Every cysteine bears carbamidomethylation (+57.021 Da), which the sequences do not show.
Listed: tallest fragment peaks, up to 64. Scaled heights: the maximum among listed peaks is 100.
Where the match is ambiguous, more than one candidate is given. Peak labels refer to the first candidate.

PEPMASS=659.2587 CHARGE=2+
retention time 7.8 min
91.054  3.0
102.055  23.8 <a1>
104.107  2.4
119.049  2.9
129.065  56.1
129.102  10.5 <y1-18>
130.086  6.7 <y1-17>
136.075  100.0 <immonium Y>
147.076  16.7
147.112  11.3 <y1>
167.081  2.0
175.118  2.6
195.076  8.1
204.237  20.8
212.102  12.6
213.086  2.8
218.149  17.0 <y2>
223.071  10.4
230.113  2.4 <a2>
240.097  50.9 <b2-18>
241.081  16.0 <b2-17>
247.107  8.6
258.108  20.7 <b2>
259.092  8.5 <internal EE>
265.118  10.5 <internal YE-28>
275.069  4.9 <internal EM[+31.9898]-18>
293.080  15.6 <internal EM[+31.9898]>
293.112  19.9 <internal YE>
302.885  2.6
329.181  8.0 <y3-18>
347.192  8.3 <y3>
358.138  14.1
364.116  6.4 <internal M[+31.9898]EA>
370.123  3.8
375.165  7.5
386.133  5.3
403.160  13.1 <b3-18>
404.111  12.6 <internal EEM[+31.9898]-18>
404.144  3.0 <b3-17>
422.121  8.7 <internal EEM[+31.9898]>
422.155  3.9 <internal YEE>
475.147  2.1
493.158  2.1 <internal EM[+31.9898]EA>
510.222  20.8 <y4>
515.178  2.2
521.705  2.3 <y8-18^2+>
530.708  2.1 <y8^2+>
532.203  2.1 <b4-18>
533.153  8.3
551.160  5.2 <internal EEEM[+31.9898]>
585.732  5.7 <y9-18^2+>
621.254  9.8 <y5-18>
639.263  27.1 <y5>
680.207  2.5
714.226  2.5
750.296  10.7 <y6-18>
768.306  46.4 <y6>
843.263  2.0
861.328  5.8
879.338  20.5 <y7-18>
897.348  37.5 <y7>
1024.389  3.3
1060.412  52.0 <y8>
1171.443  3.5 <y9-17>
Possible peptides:
1) EQYEEEM[+31.9898]EAK | probable, 90%
PTMs: dioxidation on M7
Elemental formula: C53H80N12O25S
Precursor error: -3.8 ppm
Backbone bonds with an ion: 8 of 9
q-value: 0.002
Source protein: Myosin-6 (Myh6, Q02566)
Residues: 1347-1356
Species: Mus musculus

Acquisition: Derived from Mus musculus. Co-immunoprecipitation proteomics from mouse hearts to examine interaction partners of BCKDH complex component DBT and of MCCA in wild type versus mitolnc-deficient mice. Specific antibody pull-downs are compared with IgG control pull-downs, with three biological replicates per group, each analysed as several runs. Experimental condition: genotype: wild type; treatment: anti-MCCA antibody pull-down. Proteolysis was carried out with trypsin. Data were collected with HCD fragmentation on Q Exactive.